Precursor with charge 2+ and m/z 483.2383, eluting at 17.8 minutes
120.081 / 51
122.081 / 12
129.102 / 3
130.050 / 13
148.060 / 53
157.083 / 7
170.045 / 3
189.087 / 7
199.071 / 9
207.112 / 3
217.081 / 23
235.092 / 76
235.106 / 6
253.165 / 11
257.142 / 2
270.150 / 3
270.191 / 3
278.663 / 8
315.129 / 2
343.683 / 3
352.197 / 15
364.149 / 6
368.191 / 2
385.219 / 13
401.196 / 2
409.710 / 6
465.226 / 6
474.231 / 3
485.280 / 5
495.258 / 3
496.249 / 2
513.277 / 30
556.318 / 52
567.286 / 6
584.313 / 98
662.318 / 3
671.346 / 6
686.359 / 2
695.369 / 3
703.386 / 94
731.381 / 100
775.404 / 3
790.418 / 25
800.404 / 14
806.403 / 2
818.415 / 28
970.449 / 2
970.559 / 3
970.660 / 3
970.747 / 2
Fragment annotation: 148.060 (y1 +E); 235.092 (y2 +S); 270.191 (b2 +LR); 385.219 (b3 +D); 513.277 (b4 +Q); 257.142 (b4++); 584.313 (b5 +A); 731.381 (b6 +F); 818.415 (b7 +S); 409.710 (b7++); 130.050 (y1-H2O); 217.081 (y2-H2O); 364.149 (y3-H2O); 253.165 (b2-NH3); 368.191 (b3-NH3); 496.249 (b4-NH3); 567.286 (b5-NH3); 800.404 (b7-H2O); 401.196 (b7-NH3++); 485.280 (a4); 556.318 (a5); 703.386 (a6); 790.418 (a7); 474.231 (p-H2O++); 207.112 (int. FS-CO); 235.106 (int. FS); 315.129 (int. DQA); 120.081 (immonium F)
Peptide: LRDQAFSE
Posterior probability: 99%
Molecular formula: C41H64N12O15
Intensity explained: 87%
Cleavages seen: 6 of 7
Neutral mass: 964.462 Da

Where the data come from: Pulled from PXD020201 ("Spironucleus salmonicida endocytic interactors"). The sample material stems from Spironucleus salmonicida. Protease for the digest: trypsin. Mass spectrometer: Orbitrap Fusion Lumos.